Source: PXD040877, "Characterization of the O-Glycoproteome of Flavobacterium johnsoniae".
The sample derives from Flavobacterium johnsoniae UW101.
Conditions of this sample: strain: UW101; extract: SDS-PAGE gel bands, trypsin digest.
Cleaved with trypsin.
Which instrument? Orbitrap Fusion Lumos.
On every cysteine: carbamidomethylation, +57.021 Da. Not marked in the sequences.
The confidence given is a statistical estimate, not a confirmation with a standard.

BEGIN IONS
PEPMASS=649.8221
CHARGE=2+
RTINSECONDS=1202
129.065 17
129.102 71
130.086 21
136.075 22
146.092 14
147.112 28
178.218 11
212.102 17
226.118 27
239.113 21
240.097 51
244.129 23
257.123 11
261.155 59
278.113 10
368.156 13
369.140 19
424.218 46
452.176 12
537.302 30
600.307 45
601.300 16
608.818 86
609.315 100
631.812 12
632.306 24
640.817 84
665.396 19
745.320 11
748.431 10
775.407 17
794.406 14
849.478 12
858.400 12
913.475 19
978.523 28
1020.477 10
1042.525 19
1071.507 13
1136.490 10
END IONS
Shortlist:
- QQETM[Oxidation]KLYNK (prob. 0.99)
Chemical formula: C55H91N15O19S; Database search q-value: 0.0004; Protein match: Membrane protein insertase YidC (yidC, A5FHA5); Organism: Flavobacterium johnsoniae; Observed mass: 1297.630 Da; Order not fixed by the main ion series: T4-M5
Fragment annotation: 147.112 = y1, 261.155 = y2, 424.218 = y3, 537.302 = y4, 665.396 = y5, 913.475 = y7, 1042.525 = y8, 257.123 = b2, 129.102 = y1-H2O, 130.086 = y1-NH3, 244.129 = y2-NH3, 748.431 = y6-CH4SO, 849.478 = y7-CH4SO, 978.523 = y8-CH4SO, 239.113 = b2-H2O, 240.097 = b2-NH3, 368.156 = b3-H2O, 369.140 = b3-NH3, 745.320 = b6-NH3, 858.400 = b7-NH3, 1020.477 = b8-H2O, 640.817 = parent-H2O++, 278.113 = int(YN), 136.075 = imm. Y